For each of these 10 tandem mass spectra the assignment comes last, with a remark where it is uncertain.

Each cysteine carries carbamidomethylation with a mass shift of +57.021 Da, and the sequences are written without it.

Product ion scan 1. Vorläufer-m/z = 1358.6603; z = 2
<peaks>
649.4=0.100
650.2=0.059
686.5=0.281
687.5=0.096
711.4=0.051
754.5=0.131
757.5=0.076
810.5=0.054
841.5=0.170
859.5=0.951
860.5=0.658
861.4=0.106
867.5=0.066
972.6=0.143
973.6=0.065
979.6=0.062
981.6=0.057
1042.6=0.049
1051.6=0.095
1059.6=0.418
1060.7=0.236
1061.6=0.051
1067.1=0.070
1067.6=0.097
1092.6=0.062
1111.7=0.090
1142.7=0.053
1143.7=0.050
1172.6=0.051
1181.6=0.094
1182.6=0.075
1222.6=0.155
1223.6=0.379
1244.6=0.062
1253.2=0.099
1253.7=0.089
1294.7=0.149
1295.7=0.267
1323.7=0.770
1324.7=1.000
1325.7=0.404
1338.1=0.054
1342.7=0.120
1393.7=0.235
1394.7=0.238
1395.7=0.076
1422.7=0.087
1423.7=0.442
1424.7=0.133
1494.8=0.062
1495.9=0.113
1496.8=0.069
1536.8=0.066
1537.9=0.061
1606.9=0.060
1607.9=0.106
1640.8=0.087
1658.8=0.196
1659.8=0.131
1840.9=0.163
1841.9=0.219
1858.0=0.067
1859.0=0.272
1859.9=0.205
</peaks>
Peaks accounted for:
ion	m/z
y6	649.4
y8	859.5
y9	972.6
y10	1059.6
y11	1222.6
y12	1323.7
y13	1422.7
y15	1606.9
y20^2	1067.1
b8	867.5
b9	981.6
b11	1181.6
b12	1294.7
b13	1393.7
b14	1494.8
b17	1858.0
y8-H2O	841.5
y10-NH3	1042.6
b10-H2O	1092.6
b15-NH3	1640.8
b17-NH3	1840.9
y8 M+1	860.5
y9 M+1	973.6
y10 M+1	1060.7
b11 M+1	1182.6
b13 M+1	1394.7
b17-NH3 M+1	1841.9
Likeliest peptide: IVQQDPGENEALVTYSIPLSFGDHS - 0.99
Source protein: Deacylase (BAE27_15825, A0A1E7YIH1); Protein's organism: Acidithiobacillus caldus; Neutral mass: 2715.306 Da; Residues the ladder does not order: I1-D5, P6-E8, P18-L19, S20-S25

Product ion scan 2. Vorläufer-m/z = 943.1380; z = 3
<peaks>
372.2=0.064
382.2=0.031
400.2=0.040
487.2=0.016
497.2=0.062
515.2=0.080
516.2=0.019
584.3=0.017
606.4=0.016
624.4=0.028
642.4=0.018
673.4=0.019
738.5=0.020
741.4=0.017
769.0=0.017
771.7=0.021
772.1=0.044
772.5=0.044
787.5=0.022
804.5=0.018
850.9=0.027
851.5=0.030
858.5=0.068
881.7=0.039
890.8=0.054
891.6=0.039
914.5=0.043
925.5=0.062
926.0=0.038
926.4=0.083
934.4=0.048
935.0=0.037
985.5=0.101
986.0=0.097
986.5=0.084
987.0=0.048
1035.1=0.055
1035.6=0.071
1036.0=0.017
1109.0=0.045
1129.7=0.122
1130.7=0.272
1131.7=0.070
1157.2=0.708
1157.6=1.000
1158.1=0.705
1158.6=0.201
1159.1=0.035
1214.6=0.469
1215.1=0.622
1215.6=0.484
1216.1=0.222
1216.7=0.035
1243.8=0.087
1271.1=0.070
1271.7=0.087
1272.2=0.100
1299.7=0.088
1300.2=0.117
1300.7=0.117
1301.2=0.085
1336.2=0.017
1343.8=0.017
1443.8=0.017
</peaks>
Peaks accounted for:
ion	m/z
y16^2	914.5
y18^2	985.5
y19^2	1035.1
y21^2	1157.2
y22^2	1214.6
y23^2	1271.1
y24^2	1299.7
b5	400.2
b6	515.2
b9	858.5
b5-H2O	382.2
b6-H2O	497.2
a5	372.2
b6 M+1	516.2
Likeliest peptide: TGAGIDPFVAAQYNREYGNNTLLAGSK - 0.90
Source protein: Outer membrane porin (BAE27_02545, A0A1E7YVS3); Protein's organism: Acidithiobacillus caldus; Neutral mass: 2826.392 Da; Residues the ladder does not order: T1-A3, P7-F8, Q12-K27

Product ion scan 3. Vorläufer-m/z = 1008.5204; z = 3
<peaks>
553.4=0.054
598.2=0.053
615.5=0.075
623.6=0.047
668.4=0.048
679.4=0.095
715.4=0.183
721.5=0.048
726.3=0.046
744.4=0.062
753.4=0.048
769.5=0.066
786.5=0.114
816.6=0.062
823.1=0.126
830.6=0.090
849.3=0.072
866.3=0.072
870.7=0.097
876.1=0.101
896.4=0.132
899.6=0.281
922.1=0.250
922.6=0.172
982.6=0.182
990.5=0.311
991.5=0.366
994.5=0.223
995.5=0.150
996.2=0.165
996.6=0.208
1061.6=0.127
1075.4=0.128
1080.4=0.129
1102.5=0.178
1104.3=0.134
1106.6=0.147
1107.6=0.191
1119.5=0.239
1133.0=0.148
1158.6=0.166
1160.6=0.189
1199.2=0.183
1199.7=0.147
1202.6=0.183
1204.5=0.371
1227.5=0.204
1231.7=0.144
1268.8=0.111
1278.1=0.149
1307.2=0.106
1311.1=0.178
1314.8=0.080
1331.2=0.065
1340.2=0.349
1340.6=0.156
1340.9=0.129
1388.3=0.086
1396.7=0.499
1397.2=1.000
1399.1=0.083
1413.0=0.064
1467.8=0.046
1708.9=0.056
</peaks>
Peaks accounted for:
ion	m/z
y6	715.4
y7	786.5
y11	1158.6
y13	1314.8
y22^2	1061.6
y26^2	1278.1
b24^2	1119.5
b28^2	1340.2
b29^2	1397.2
y7-NH3	769.5
y26-H2O^2	1268.8
b28-H2O^2	1331.2
y8 or y18^2	899.6
Likeliest peptide: DTPGVETTTGPLGQGLANGVGMALAEQILGR - 0.60 / anything else - 0.40
Neutral mass: 3022.539 Da

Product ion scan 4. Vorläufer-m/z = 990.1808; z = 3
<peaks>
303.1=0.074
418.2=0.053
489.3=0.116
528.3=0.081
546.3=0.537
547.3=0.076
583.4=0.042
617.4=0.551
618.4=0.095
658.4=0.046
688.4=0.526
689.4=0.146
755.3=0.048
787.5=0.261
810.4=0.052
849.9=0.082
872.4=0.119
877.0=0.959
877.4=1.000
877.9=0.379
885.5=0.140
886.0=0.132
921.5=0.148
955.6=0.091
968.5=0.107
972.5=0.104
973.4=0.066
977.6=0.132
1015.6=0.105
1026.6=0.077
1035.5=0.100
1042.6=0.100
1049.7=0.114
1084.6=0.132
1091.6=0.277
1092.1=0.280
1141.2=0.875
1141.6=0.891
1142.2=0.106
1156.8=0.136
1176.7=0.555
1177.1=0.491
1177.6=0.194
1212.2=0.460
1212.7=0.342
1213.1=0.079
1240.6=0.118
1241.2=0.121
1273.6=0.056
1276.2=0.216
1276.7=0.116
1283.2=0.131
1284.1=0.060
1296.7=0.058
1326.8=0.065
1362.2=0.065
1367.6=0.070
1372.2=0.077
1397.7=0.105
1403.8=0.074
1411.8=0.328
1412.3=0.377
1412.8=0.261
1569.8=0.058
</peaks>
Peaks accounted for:
ion	m/z
y3	303.1
y4	418.2
y5	489.3
y6	546.3
y7	617.4
y8	688.4
y9	787.5
y11	1015.6
b6	658.4
b8	872.4
b10	1042.6
b13	1326.8
b14	1397.7
b16	1569.8
b17^2	849.9
b18^2	885.5
b20^2	977.6
b22^2	1091.6
b23^2	1141.2
b24^2	1176.7
b25^2	1212.2
b26^2	1240.6
b27^2	1276.2
b29^2	1362.2
b30^2	1411.8
y6-H2O	528.3
y28-H2O^2	1273.6
b7-H2O	755.3
b9-NH3 or b20-H2O^2	968.5
y6 M+1	547.3
y7 M+1	618.4
y8 M+1	689.4
Likeliest peptide: EQFPGVDVIGGNIATAEAALDLVAAGADGVK - 0.99
Source protein: Inosine-5'-monophosphate dehydrogenase (guaB, A0A1E7YKA4); Protein's organism: Acidithiobacillus caldus; Neutral mass: 2967.521 Da; Residues the ladder does not order: E1-V6, D7-V8, I9-G10, G11-I13, T15-A16, A19-L20, D21-L22

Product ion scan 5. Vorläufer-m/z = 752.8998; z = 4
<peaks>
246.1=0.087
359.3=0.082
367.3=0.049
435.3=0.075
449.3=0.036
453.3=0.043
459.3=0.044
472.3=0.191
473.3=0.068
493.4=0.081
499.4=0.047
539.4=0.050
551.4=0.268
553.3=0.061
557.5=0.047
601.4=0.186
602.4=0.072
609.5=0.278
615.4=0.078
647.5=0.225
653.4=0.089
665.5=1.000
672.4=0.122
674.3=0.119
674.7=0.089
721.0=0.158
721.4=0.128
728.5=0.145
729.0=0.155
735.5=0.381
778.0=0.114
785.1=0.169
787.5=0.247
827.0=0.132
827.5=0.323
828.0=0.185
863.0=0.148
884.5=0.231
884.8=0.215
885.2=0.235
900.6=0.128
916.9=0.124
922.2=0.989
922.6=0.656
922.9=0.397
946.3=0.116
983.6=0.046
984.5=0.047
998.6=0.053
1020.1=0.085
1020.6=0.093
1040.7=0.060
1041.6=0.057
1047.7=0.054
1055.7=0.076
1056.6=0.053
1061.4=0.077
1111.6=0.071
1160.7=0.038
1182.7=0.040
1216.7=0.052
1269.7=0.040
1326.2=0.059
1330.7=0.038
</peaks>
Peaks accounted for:
ion	m/z
y2	246.1
y3	359.3
y4	472.3
y5	601.4
y6	672.4
y7	787.5
y8	900.6
y14^2	728.5
y15^2	785.1
b9	983.6
b14^2	721.0
b16^2	827.0
b22^2	1111.6
b19-H2O^2	946.3
a5	499.4
y4 M+1	473.3
y5 M+1	602.4
Likeliest peptide: VLAQDLVDEATGEVIVAANEALDAEILAR - 0.90
Neutral mass: 3007.570 Da; Residues the ladder does not order: V1-E9, A10-V14, A17-A21, A28-R29

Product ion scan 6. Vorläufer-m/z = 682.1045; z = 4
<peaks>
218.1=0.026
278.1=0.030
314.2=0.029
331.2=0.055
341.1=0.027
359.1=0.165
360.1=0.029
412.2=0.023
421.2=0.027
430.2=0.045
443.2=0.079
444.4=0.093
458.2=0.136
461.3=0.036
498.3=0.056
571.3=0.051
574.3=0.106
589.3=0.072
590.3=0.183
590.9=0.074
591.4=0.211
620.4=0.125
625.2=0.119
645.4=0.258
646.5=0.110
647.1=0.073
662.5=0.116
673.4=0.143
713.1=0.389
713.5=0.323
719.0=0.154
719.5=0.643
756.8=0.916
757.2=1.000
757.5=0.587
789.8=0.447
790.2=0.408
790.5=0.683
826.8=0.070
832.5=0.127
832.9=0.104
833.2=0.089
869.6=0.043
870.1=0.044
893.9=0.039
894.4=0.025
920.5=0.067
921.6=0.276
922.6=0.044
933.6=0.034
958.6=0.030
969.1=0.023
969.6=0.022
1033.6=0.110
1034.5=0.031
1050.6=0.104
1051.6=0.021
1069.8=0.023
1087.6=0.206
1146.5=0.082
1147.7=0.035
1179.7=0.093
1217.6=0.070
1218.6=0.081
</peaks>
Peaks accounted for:
ion	m/z
y10	1179.7
y10^2	590.3
y13^2	719.0
y16^2	869.6
y17^2	933.6
y18^2	969.1
y19^2	1033.6
y20^3	713.1
y21^3	757.2
y22^3	789.8
y23^3	832.9
b3	359.1
b4	458.2
b5	589.3
b12^2	645.4
b17^2	894.4
y8-H2O	920.5
y8-NH3	921.6
b3-H2O	341.1
b5-H2O	571.3
a4	430.2
b3 M+1	360.1
y8-NH3 M+1	922.6
Likeliest peptide: DDQVMAEAQTTVASVLQRPEVRGPK - 0.90
Source protein: Carboxymethylenebutenolidase (BAE27_15515, Q0PL53); Protein's organism: Acidithiobacillus caldus; Neutral mass: 2724.389 Da; Residues the ladder does not order: T10-V12, A13-V15, L16-Q17, R18-K25

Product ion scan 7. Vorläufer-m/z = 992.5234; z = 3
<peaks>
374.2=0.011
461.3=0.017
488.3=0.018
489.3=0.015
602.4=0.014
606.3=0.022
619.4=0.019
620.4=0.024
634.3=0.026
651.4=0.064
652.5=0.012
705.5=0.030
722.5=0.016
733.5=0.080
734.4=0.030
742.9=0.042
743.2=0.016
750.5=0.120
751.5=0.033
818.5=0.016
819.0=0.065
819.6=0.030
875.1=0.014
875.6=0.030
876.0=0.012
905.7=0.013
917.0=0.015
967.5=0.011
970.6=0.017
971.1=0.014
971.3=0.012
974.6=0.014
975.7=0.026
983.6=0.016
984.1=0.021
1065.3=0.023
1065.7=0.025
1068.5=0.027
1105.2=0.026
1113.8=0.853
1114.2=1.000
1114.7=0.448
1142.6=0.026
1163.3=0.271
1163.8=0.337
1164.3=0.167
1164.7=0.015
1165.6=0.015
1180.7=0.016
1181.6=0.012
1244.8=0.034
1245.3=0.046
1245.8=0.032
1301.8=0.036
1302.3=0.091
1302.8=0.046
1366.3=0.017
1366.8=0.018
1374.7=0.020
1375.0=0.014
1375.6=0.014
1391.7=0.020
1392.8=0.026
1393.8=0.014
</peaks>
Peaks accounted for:
ion	m/z
y20^2	1065.3
y21^2	1113.8
y21^3	742.9
y22^2	1163.3
y23^2	1244.8
y24^2	1301.8
b5	651.4
b6	750.5
b5-NH3	634.3
b6-NH3	733.5
a7	819.6
b5 M+1	652.5
b6-NH3 M+1	734.4
b6 M+1	751.5
Likeliest peptide: MLENYVPPFDATVVERLEQAGTVVLGK - 0.90
Source protein: Glutamyl-tRNA(Gln) amidotransferase subunit A (gatA, A0A1E7YM07); Protein's organism: Acidithiobacillus caldus; Neutral mass: 2974.548 Da; Residues the ladder does not order: M1-E3, P8-K27

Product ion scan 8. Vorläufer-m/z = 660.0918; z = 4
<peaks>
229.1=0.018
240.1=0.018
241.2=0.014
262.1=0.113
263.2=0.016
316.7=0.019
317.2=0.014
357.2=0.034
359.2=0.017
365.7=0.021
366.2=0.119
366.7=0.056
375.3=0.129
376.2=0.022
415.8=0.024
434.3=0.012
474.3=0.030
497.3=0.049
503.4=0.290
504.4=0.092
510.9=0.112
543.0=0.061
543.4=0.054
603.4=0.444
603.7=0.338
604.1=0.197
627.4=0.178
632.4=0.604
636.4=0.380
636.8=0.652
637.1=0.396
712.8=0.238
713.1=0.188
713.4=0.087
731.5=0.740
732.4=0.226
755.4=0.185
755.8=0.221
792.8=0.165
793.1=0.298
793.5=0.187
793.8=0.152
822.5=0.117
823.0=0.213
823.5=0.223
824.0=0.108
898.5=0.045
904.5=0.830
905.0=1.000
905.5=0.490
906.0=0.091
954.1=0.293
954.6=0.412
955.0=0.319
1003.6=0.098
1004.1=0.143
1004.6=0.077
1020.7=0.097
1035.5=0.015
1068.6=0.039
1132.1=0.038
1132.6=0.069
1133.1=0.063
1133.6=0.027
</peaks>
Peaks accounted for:
ion	m/z
y2	262.1
y3	375.3
y4	503.4
y5	632.4
y6	731.5
y6^2	366.2
y7^2	415.8
y8^2	497.3
b15^2	823.0
b16^2	904.5
b16^3	603.4
b17^2	954.1
b17^3	636.8
b18^2	1003.6
b19^3	712.8
b20^2	1132.1
b20^3	755.4
b21^3	793.1
y6-H2O	713.4
y3 M+1	376.2
y4 M+1	504.4
y6 M+1	732.4
Likeliest peptide: LPELMDRPGHPSVSQYVVEQISR - 0.85 / anything else - 0.15
Neutral mass: 2636.338 Da; Residues the ladder does not order: L1-Q15, S22-R23

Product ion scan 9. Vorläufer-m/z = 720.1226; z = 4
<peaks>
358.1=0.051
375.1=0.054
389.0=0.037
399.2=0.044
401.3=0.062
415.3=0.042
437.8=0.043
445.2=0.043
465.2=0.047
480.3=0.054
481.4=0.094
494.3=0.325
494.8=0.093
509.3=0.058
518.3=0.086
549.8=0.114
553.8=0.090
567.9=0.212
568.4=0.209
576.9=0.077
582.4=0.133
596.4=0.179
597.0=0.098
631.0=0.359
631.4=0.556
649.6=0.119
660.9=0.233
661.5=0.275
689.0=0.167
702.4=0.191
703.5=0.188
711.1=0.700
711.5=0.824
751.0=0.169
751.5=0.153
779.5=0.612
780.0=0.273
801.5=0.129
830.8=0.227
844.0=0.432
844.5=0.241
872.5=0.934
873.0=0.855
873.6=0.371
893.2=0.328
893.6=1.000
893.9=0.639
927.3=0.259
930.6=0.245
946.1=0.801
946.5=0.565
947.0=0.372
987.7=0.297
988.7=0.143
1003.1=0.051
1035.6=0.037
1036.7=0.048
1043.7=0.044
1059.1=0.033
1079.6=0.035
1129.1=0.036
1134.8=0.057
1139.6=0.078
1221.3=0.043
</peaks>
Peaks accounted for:
ion	m/z
y3	401.3
y12^2	751.0
y13^2	779.5
y14^2	844.0
y15^2	872.5
y16^2	946.1
y16^3	631.4
y23^3	893.6
b8^2	437.8
b9^2	494.3
b10^2	567.9
b11^2	596.4
b12^2	660.9
Likeliest peptide: VTSFRPSVIFGEGDSFFNRFADLLR - 0.90
Source protein: NAD-dependent dehydratase (BAE27_09125, A0A1E7Z4M6); Protein's organism: Acidithiobacillus caldus; Neutral mass: 2876.461 Da; Residues the ladder does not order: V1-T2, S3-V8, D14-D22, L23-R25

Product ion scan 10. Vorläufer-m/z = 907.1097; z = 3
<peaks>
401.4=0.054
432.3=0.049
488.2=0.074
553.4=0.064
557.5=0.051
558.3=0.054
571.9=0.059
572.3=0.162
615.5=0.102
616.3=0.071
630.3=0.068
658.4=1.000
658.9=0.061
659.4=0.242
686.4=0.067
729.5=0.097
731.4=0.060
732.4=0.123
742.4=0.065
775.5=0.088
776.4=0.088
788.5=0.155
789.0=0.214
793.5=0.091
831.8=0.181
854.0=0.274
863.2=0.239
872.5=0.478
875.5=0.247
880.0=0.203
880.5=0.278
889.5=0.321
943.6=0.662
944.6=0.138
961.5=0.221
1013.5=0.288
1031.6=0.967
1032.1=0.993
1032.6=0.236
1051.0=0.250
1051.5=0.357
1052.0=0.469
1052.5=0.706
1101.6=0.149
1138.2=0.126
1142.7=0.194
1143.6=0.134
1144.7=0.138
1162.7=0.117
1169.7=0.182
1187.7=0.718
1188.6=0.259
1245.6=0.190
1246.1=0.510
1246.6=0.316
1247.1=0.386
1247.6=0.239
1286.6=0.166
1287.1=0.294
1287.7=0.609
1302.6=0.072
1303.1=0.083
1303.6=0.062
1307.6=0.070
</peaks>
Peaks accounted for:
ion	m/z
y3	432.3
y5	658.4
y7	872.5
y8	943.6
y10	1101.6
y12^2	615.5
y20^2	1052.0
b9	961.5
b11	1187.7
b21^2	1031.6
b23^2	1144.7
b25^2	1287.1
y25-H2O^2	1307.6
b11-H2O	1169.7
y17^2 or b18-H2O^2	880.0
b11 M+1	1188.6
Likeliest peptide: SMQVGDTLELLSTDAGSAADVPEWVK - 0.90
Source protein: UPF0033 domain-containing protein (BAE27_14025, A0A1E7YZP9); Protein's organism: Acidithiobacillus caldus; Neutral mass: 2718.307 Da; Residues the ladder does not order: S1-D6, T7-E9, S12-D14, A15-G16, S17-A18, D20-V21, P22-E23, W24-V25

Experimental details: Sample source (organism): Acidithiobacillus caldus. Digested with trypsin. Instrument for these spectra: LTQ Orbitrap Elite. MS2 resolution: low (0.5 m/z tolerance).